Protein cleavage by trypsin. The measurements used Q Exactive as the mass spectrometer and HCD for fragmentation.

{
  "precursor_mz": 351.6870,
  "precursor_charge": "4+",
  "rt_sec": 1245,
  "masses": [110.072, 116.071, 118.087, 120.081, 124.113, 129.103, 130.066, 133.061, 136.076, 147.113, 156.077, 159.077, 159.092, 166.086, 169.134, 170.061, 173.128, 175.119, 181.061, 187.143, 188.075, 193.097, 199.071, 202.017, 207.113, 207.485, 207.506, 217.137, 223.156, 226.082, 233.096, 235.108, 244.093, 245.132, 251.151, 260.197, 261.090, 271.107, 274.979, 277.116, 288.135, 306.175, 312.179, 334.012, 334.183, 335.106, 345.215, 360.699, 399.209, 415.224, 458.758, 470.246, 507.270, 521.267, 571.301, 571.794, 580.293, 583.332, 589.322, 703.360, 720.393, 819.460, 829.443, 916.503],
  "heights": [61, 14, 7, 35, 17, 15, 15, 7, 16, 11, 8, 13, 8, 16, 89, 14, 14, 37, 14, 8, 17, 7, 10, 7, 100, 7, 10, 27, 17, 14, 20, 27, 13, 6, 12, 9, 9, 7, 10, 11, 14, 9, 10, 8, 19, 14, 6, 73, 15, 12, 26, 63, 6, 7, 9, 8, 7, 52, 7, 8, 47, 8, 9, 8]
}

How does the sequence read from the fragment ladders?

Precursor: m/z 351.6870; charge: 4+; neutral mass: 1402.719 Da.

y series, C-terminal residue first, counted from water plus a proton (19.018):
y1 175.119: +156.101 = R
y2 312.179: +137.060 = H
y3 399.209: +87.030 = S
y4 470.246: +71.037 = A
y5 583.332: +113.086 = L/I
y6 720.393: +137.061 = H
y7 819.460: +99.067 = V
y8 916.503: +97.043 = P
Difference between MH+ and the last y ion: 487.22 = a gap, left open

Reading, N- to C-terminus: (487.22 Da)PVHLASHR (unresolved stretches are given as masses). L stands for leucine or isoleucine, which have the same mass.

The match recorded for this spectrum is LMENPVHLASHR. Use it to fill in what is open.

487.22 Da is LMEN, whose residues add up to 487.210.
Its calculated mass is 1402.714 Da, and the precursor gives 1402.719.

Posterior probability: 99%
Identified fragments:
110.072 → immonium H
175.119 → y1
217.137 → a2
245.132 → b2
306.175 → y8(3+)
312.179 → y2
360.699 → y6(2+)
399.209 → y3
458.758 → y8(2+)
470.246 → y4
507.270 → y9-NH3(2+)
571.301 → y10-H2O(2+)
571.794 → y10-NH3(2+)
583.332 → y5
703.360 → y6-NH3
720.393 → y6
819.460 → y7
916.503 → y8